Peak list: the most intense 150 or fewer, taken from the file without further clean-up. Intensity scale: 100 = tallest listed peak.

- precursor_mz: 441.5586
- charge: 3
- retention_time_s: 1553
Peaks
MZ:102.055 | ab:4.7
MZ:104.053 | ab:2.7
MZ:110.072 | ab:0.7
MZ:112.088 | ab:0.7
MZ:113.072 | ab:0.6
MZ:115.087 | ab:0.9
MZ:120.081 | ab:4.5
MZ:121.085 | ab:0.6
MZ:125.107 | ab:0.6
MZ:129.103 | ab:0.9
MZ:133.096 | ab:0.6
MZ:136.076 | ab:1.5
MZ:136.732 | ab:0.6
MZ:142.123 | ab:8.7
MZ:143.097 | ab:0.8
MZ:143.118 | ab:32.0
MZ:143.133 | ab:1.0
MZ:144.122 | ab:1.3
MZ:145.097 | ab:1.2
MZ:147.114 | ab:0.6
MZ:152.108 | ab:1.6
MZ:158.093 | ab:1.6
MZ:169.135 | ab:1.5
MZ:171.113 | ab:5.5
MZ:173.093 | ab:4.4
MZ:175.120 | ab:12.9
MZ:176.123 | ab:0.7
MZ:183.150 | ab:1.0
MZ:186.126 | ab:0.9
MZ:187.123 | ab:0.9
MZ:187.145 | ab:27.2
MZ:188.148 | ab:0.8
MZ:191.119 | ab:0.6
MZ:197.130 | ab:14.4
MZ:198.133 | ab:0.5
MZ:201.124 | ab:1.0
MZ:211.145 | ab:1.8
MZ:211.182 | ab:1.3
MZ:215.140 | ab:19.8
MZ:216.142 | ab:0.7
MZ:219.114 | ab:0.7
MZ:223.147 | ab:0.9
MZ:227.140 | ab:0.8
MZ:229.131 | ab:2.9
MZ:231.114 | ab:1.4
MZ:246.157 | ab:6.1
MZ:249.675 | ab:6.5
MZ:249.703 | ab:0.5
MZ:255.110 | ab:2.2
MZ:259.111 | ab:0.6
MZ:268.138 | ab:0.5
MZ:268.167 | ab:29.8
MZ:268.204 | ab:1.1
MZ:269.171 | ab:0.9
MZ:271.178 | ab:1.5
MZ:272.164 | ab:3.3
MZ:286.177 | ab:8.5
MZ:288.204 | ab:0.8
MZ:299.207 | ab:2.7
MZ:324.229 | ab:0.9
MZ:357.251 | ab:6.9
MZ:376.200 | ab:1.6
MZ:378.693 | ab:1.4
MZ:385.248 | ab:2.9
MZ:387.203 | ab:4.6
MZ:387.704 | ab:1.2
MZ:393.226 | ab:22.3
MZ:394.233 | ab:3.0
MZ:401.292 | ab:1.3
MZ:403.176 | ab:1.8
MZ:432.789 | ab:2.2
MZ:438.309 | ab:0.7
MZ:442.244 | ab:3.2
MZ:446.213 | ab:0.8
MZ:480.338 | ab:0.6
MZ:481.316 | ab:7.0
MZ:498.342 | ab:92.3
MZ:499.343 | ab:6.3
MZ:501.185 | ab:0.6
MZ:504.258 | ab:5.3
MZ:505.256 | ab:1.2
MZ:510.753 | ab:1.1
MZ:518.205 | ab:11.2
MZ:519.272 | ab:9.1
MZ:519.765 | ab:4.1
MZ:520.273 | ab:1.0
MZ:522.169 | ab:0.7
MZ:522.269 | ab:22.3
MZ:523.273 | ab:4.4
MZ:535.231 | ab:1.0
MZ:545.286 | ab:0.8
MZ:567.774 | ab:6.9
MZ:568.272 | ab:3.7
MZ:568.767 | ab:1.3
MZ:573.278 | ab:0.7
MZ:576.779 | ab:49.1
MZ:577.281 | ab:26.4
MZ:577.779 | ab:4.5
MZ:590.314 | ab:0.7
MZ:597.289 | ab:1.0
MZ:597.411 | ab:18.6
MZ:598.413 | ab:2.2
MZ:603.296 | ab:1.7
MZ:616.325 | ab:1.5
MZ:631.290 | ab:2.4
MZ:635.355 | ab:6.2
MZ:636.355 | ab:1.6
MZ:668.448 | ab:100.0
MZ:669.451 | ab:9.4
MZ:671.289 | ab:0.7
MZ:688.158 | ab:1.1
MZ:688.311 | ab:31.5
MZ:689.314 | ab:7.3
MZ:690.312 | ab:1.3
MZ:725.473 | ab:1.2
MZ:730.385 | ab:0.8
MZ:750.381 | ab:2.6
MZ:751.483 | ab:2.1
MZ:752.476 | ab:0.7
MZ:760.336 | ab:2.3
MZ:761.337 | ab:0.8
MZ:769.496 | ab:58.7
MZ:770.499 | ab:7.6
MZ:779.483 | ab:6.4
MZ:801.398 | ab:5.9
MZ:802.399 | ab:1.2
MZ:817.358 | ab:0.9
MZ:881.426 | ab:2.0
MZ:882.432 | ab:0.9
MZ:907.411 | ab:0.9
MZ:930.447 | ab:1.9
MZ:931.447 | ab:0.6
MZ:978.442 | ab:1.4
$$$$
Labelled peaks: y9 2+ = 576.779; a2 = 143.118; b6 = 688.311; y9 2+ M+1 = 577.281; y4 = 522.269; y3 = 393.226; y1 = 175.120; internal DRMD = 518.205; b6 M+1 = 689.314; y9-H2O 2+ = 567.774; y5 = 635.355; y2 = 246.157; b7 = 801.398; b2 = 171.113; y4-H2O = 504.258; immonium E = 102.055; immonium F = 120.081; y9 2+ M+2 = 577.779; y4 M+1 = 523.273; y9-H2O 2+ M+1 = 568.272; y3 M+1 = 394.233; y2-NH3 = 229.131; immonium M = 104.053; y6 = 750.381; y7 = 881.426; b8 = 930.447; internal DRM = 403.176; y3-NH3 = 376.200; y5 M+1 = 636.355; y1-NH3 = 158.093; a2 M+1 = 144.122; b6 M+2 = 690.312; b7 M+1 = 802.399; y8-NH3 2+ = 510.753; y7 M+1 = 882.432; a5 = 545.286; b5 = 573.278; immonium R-NH3 = 112.088; b6-NH3 = 671.289; y1 M+1 = 176.123; b8 M+1 = 931.447; immonium F M+1 = 121.085
Candidate: GIDRMDIEFAR (prob. 99%)
Elemental formula: C56H91N17O18S
Theoretical neutral mass: 1321.6449 Da
Bonds covered: 8 of 10
Source protein: Homoserine dehydrogenase (hom, Q72DN9)
Residues: 229-239
Organism: Nitratidesulfovibrio vulgaris
Order taken from the database: G1-I2, D3-R4
Probable second peptide in the scan: ITAVPILR (2+), giving b2 = 215.140; b3 = 286.177; y2 = 288.204; b4 = 385.248; y3 = 401.292; y4 = 498.342; y5 = 597.411; y6 = 668.448; y7 = 769.496

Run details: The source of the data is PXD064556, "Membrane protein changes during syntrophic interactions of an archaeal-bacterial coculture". The study covers Nitratidesulfovibrio vulgaris str. Hildenborough and Methanococcus maripaludis S2. Recorded for this sample: material: whole cells; medium: CCMA medium, anaerobic, 37 °C; time: stationary phase. Digested with trypsin. MS2 spectra: HCD, acquired on Orbitrap Exploris 480.